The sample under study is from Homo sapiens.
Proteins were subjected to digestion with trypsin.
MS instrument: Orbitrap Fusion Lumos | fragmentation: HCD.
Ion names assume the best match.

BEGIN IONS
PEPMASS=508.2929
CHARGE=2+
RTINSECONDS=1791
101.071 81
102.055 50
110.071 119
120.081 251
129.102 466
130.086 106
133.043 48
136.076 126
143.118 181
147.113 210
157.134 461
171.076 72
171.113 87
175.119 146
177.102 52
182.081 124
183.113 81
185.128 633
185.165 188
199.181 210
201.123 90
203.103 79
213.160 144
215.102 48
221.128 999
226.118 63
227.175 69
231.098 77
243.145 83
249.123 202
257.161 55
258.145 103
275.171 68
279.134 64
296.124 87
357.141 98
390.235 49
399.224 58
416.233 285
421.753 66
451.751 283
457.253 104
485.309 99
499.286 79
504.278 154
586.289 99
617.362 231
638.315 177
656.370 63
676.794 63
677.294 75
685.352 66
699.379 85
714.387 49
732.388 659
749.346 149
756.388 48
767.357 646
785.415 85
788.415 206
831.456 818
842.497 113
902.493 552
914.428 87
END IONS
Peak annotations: y1 +K (147.113), y3 +KD (390.235), y4 +N (504.278), y5 +I (617.362), y6 +D (732.388), y7 +V (831.456), y7^2+ (416.233), y8 +A (902.493), y8^2+ (451.751), b2 +IA (185.128), b4 +VD (399.224), y1-H2O (129.102), y1-NH3 (130.086), a2 (157.134), prec-H2O^2+ (499.286), int(AV-CO) (143.118), int(AV) (171.113), int(VD) (215.102), int(NK) (243.145)
First choice: IAVDINKDK
P(correct): 99%
PTMs: none
Formula: C44H78N12O15
Precursor error: +0.3 ppm
Share of listed intensity explained: 47%
Residues the ladder does not order: K7-D8